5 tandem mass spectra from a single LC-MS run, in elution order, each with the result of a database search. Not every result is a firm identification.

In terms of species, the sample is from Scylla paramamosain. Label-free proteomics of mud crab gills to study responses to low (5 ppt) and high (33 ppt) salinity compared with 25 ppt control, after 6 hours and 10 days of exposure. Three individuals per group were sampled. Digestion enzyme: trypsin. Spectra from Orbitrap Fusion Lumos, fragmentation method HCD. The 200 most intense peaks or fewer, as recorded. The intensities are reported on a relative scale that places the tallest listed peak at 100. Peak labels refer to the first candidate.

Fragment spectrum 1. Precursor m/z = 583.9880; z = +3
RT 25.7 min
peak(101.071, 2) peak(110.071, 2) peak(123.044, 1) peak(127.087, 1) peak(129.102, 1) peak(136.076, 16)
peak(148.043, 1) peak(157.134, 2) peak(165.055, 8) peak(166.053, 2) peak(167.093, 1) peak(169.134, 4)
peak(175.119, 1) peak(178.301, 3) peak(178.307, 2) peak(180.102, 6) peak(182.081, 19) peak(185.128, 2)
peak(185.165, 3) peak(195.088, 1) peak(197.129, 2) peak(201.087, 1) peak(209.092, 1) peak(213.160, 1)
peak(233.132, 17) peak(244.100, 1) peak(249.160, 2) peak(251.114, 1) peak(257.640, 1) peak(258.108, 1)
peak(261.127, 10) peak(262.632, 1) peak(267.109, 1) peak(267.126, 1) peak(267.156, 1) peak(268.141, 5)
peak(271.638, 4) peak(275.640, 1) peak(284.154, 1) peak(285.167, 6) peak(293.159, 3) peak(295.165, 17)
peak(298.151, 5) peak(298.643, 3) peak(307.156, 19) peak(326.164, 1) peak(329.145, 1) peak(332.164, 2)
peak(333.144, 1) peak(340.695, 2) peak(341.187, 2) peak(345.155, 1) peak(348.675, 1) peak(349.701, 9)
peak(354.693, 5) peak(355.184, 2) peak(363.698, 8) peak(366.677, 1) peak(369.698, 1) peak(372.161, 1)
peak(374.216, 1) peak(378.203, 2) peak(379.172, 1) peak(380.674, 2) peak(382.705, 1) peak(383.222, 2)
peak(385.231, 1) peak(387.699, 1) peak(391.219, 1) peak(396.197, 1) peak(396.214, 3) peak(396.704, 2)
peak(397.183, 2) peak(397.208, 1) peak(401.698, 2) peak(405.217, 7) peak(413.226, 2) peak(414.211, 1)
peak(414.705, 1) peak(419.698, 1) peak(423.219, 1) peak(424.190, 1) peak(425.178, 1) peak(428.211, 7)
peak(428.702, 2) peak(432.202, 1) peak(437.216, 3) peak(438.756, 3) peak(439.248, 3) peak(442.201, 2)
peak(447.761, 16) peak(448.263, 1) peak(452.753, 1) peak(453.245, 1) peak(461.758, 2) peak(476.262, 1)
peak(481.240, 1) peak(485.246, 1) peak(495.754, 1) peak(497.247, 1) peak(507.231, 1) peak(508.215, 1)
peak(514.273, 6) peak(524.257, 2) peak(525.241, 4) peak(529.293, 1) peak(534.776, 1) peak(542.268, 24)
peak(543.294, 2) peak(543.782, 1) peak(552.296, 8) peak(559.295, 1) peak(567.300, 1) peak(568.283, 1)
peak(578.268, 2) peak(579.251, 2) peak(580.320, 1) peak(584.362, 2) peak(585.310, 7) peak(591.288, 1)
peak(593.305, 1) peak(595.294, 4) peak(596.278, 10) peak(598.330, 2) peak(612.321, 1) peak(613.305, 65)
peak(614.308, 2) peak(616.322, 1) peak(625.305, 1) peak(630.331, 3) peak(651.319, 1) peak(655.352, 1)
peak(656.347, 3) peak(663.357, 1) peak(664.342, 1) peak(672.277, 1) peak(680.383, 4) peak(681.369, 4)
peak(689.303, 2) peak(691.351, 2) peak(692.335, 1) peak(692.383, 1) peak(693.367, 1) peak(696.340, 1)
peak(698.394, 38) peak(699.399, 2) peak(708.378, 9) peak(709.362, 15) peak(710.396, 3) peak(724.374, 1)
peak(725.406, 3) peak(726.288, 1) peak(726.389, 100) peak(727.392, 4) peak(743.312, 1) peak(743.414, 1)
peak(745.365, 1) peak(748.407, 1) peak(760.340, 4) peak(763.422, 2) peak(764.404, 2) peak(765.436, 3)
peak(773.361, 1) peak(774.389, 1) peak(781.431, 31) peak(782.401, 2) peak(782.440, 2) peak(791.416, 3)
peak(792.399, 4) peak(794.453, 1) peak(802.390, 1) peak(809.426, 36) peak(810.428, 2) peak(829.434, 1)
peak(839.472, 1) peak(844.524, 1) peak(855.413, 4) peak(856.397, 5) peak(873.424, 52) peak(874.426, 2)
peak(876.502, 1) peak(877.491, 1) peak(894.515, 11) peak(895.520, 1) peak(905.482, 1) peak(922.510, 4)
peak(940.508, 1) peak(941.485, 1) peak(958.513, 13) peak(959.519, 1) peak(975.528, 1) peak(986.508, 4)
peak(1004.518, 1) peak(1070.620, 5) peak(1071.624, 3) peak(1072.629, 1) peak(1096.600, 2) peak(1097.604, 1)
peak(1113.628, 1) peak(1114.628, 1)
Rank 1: no peptide assigned

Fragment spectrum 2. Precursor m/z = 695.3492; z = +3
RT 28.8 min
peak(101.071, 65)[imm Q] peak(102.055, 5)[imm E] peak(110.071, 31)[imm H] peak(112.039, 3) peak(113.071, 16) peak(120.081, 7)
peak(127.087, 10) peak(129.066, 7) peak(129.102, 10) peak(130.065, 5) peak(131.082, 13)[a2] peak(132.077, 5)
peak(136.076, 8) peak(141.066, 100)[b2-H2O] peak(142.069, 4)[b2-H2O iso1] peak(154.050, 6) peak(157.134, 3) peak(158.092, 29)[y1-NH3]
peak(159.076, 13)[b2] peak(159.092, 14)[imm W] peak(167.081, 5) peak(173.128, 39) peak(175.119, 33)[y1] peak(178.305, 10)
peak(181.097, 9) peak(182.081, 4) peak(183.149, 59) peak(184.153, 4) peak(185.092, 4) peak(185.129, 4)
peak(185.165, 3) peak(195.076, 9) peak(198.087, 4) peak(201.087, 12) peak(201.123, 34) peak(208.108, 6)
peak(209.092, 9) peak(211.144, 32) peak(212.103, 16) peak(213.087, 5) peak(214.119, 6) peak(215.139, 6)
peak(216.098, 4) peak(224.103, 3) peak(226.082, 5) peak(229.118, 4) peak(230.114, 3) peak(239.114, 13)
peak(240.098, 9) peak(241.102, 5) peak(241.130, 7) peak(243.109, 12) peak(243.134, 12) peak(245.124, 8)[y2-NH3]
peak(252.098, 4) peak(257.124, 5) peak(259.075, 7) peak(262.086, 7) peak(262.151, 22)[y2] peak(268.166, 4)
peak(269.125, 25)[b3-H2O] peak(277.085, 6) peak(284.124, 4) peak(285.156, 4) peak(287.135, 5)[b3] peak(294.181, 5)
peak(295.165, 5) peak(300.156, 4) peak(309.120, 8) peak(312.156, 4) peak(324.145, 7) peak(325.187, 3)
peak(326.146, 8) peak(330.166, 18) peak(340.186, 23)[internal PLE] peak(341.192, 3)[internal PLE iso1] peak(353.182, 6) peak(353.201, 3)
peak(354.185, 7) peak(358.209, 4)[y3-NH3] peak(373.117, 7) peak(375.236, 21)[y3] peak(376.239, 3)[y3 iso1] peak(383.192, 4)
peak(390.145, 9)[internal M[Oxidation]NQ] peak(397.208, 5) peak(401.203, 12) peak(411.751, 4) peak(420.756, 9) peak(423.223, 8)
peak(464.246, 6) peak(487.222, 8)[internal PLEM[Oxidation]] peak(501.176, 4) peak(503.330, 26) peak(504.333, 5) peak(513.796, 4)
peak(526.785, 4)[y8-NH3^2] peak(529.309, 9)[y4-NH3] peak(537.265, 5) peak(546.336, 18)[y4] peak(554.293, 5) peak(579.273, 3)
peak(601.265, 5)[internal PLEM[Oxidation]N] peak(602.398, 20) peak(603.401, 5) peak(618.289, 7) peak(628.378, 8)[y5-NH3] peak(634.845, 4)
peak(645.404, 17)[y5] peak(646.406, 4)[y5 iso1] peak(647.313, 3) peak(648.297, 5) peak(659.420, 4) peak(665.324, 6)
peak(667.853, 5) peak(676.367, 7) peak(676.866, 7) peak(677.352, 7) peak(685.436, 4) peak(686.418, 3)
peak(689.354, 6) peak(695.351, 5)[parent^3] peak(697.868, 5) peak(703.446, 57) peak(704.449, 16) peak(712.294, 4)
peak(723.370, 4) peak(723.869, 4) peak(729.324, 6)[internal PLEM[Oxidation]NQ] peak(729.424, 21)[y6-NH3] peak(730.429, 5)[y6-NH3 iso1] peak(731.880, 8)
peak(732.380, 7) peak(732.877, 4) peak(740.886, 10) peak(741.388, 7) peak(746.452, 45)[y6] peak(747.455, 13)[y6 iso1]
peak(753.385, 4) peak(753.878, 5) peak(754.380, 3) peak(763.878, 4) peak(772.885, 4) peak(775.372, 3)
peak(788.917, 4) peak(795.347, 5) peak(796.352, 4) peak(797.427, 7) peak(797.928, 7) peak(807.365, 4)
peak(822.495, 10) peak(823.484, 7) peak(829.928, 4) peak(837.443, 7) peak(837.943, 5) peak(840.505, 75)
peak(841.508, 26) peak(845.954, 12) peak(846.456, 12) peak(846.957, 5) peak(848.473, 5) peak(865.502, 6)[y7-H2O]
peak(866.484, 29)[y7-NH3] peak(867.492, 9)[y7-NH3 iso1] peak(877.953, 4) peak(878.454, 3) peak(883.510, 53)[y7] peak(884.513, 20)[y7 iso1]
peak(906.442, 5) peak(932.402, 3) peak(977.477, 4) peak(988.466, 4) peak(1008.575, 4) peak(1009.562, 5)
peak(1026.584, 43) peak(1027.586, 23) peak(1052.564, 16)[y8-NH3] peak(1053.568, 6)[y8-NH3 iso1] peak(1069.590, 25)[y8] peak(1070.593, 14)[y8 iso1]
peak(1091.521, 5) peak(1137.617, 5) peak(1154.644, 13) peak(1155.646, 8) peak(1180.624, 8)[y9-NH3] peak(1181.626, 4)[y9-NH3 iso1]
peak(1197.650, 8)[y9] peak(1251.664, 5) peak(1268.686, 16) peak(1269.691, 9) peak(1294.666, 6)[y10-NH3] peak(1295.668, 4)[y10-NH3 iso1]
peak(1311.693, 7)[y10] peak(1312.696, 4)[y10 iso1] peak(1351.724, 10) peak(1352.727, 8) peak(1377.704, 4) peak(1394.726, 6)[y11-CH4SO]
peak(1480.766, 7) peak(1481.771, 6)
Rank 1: GTQPLEM[Oxidation]NQWHTVK[Carbamyl]LSR
ID confidence: more likely than not
Could also be: GTQP[Oxidation]LEMNQWHTVK[Carbamyl]LSR (less likely)

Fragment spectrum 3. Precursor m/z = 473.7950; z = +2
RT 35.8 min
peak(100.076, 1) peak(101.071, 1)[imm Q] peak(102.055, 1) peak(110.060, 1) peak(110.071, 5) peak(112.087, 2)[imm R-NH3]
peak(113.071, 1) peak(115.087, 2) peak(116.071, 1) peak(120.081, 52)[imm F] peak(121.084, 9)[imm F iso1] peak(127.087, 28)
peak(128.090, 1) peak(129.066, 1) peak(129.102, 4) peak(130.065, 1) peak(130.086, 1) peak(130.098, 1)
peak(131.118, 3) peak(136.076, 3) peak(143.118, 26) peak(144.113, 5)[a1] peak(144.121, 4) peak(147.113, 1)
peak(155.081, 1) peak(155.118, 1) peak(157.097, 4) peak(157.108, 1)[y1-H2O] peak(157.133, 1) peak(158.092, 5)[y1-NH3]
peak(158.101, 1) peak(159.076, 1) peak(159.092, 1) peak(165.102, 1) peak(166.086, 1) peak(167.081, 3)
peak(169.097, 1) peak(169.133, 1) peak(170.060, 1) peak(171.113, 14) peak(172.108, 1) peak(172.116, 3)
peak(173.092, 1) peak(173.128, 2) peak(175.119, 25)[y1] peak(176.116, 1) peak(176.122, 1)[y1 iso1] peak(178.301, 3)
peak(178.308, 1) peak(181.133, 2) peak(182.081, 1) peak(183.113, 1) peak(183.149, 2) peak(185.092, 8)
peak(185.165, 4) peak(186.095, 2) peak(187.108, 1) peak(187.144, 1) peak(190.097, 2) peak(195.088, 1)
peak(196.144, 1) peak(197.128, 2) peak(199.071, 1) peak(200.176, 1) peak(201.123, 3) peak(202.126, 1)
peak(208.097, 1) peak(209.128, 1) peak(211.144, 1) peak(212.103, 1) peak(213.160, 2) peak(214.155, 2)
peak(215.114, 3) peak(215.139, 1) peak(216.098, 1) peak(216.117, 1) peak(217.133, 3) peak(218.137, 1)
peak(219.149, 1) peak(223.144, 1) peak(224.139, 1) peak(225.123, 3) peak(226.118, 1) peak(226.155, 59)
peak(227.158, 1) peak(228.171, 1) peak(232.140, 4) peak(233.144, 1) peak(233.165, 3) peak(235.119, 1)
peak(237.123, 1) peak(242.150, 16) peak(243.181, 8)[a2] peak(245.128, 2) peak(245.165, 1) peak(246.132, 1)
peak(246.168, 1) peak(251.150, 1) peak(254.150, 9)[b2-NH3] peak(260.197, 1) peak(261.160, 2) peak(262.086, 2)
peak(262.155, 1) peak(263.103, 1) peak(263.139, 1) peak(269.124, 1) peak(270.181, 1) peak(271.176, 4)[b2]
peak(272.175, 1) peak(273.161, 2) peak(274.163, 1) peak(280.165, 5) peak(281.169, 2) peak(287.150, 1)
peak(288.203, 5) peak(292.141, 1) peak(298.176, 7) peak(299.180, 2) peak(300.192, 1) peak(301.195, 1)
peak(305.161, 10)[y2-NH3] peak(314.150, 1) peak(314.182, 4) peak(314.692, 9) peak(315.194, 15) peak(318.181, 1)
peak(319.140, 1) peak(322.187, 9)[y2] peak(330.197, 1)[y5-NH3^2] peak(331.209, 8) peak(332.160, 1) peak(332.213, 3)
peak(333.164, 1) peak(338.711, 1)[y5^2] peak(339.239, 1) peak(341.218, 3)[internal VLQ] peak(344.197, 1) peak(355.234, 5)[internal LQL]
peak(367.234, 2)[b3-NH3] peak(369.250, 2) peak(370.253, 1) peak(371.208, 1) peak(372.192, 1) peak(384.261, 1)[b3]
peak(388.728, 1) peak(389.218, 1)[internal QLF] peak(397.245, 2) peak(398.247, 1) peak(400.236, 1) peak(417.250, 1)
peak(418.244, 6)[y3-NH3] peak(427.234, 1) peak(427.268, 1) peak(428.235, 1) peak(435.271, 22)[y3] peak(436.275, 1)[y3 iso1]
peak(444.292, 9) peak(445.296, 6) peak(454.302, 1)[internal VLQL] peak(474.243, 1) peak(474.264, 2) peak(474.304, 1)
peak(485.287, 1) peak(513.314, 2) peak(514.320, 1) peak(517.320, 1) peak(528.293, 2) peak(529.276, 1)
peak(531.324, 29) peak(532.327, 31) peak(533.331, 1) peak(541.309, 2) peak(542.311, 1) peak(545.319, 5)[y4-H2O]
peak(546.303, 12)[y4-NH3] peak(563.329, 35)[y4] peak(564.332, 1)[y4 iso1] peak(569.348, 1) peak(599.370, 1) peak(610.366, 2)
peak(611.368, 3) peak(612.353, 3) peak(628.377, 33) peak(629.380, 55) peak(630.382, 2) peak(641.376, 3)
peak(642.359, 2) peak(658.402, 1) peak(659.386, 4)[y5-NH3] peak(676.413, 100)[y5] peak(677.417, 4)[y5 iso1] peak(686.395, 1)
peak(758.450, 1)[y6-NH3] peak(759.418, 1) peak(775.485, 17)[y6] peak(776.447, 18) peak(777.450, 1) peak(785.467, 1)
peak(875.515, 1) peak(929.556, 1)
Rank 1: K[Carbamyl]VLQLFR
ID confidence: highly likely
Could also be: none
Modified residues: carbamylation on K1
Formula: C44H75N13O10
Matched intensity: 39%

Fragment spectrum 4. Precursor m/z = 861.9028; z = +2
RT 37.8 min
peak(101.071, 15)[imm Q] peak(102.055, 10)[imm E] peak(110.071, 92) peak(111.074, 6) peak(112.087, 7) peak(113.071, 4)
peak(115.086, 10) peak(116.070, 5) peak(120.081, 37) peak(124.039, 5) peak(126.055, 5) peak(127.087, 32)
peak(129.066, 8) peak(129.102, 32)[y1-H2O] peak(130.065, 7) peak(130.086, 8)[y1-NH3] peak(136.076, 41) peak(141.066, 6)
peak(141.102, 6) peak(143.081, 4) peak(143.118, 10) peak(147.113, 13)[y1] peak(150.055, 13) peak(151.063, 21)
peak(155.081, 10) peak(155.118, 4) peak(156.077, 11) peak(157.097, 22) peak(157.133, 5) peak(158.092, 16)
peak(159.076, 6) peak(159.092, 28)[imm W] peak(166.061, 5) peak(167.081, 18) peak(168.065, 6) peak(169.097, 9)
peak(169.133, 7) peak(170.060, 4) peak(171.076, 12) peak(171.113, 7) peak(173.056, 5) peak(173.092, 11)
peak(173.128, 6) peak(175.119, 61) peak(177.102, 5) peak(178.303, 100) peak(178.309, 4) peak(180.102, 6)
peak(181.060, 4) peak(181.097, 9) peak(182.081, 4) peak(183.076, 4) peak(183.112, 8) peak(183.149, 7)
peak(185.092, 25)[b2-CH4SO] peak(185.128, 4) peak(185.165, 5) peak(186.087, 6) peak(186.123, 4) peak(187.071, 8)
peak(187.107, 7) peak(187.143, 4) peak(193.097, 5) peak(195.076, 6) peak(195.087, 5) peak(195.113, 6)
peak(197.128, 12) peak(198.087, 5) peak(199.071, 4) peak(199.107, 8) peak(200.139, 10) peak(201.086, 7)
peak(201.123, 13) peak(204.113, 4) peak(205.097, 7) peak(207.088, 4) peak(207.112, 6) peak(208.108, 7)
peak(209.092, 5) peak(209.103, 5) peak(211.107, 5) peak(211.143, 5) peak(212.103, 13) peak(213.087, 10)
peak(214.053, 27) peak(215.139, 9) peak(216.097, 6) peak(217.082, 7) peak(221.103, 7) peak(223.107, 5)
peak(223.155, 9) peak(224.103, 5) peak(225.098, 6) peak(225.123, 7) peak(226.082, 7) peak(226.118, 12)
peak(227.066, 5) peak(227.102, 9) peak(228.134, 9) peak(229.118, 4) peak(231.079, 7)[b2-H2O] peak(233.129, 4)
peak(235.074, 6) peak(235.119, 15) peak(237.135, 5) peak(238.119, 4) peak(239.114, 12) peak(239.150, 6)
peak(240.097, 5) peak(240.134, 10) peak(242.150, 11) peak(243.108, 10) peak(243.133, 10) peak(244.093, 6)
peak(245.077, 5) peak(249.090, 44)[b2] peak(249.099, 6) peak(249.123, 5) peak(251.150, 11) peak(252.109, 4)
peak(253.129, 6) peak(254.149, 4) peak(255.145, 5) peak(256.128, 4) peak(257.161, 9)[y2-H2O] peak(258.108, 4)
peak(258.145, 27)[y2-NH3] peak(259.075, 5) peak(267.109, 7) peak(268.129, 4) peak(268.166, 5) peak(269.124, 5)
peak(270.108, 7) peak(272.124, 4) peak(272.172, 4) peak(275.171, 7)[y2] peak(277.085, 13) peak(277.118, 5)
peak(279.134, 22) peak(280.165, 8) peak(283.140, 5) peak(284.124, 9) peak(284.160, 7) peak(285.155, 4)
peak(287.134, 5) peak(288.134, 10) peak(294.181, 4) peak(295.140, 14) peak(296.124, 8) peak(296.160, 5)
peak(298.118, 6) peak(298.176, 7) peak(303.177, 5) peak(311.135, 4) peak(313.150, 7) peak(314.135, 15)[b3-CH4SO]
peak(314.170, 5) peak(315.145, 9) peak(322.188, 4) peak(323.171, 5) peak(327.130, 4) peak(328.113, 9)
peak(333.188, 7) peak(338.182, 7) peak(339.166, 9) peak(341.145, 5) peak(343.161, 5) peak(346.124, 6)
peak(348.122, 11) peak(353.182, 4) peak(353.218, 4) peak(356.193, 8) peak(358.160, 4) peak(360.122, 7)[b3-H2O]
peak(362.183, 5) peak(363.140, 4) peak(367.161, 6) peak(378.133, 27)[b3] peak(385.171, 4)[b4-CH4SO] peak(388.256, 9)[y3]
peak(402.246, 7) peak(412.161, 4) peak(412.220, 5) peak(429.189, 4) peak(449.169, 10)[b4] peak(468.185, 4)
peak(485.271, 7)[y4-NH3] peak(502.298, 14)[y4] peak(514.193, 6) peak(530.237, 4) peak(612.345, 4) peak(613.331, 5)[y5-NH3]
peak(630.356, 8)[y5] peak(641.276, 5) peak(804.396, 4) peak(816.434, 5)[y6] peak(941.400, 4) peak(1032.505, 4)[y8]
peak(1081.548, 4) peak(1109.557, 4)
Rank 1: TM[Oxidation]EALEDTWQNLQK
ID confidence: almost certain
Could also be: none
Modified residues: oxidation on M2
Formula: C73H115N19O27S
Matched intensity: 18%
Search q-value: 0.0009

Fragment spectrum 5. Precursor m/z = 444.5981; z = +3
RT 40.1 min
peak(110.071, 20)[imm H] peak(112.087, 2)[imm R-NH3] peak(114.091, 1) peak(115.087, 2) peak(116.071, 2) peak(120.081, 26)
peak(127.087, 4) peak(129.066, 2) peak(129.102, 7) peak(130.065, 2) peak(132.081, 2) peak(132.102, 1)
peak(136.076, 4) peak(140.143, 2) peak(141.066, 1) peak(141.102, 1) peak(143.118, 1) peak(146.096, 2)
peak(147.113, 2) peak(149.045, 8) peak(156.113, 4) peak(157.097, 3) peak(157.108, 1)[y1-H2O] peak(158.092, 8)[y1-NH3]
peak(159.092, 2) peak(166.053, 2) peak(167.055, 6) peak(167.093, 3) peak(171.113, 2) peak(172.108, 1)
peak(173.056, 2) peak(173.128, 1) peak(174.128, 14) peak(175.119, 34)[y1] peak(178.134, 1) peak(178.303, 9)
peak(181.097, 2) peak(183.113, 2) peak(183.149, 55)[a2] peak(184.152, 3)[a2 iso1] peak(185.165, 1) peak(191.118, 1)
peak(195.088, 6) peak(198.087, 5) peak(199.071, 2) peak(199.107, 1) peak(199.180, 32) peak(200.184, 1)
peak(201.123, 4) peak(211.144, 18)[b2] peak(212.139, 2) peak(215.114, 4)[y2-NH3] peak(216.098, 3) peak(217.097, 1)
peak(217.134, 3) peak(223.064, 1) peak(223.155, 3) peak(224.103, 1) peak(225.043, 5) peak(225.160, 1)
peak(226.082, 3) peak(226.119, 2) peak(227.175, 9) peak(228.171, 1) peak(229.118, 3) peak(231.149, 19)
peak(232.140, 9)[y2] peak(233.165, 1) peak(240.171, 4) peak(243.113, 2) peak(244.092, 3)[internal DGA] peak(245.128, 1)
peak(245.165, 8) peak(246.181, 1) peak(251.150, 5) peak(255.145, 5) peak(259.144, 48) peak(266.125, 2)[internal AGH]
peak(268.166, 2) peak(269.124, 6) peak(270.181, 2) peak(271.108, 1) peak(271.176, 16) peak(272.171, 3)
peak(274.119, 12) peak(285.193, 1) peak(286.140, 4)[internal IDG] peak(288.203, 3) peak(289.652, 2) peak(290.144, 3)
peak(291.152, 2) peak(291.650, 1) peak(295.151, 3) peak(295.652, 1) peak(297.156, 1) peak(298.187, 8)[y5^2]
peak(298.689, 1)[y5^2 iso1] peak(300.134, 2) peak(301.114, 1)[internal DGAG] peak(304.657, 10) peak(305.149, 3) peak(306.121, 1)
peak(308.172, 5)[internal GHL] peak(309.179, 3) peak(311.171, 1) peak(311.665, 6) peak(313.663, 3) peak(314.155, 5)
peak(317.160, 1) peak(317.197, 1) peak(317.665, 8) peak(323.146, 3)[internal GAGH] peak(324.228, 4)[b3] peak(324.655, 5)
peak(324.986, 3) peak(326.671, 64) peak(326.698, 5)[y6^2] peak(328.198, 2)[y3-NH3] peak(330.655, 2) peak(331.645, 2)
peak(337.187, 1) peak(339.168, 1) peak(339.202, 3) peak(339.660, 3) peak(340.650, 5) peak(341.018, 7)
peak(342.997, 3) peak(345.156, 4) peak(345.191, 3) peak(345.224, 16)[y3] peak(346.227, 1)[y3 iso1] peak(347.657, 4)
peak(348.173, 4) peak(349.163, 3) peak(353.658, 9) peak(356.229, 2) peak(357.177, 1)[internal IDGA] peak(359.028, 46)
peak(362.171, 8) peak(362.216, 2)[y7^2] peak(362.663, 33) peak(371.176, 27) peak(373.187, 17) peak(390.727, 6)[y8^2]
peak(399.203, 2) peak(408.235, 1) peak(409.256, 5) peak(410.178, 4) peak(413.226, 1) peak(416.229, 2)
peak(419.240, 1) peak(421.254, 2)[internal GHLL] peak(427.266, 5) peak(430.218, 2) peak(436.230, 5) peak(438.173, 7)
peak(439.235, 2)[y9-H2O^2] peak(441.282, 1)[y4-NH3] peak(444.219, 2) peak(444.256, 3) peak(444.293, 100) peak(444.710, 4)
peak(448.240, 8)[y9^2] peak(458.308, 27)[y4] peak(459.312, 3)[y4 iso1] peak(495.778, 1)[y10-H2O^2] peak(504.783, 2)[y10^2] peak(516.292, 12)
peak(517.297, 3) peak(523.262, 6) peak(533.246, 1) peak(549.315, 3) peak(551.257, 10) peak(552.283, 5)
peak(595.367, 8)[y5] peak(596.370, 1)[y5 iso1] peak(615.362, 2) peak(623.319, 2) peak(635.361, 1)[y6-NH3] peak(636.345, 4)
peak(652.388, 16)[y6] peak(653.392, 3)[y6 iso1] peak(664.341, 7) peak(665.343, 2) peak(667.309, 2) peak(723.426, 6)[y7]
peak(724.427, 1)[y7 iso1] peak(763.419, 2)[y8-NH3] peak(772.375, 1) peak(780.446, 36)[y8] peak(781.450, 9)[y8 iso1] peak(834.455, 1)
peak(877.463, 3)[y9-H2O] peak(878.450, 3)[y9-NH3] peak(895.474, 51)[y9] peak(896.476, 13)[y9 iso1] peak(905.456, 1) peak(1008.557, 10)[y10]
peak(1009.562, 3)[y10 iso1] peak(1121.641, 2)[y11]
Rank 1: PILIDGAGHLLGR
ID confidence: almost certain
Could also be: none
Modified residues: none
Formula: C60H102N18O16
Matched intensity: 33%
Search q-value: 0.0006